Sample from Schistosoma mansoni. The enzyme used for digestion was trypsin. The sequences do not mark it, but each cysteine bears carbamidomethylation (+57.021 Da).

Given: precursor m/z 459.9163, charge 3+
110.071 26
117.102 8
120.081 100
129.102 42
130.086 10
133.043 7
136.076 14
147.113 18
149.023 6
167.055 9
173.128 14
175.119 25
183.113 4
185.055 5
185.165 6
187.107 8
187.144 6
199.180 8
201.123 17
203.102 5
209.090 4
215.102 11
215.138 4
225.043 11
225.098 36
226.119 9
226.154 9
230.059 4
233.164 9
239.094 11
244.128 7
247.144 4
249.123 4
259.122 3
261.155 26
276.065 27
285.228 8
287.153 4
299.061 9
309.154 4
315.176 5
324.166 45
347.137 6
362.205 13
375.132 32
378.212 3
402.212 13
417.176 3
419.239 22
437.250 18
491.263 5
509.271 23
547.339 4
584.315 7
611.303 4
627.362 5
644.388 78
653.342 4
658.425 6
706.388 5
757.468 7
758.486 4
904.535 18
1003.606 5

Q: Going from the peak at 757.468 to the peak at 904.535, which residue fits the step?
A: The gap is 147.067, which matches phenylalanine (F), residue mass 147.068.

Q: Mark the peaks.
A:
F immonium 120.081
C(cam) immonium 133.043
y1 175.119
a3 347.137
b3 375.132
y3-NH3 402.212
y3 419.239
y4 547.339
y5-NH3 627.362
y5 644.388
y6 757.468
y7 904.535
y8 1003.606

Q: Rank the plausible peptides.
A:
1) VCDVFIPKPFR [high, 98%]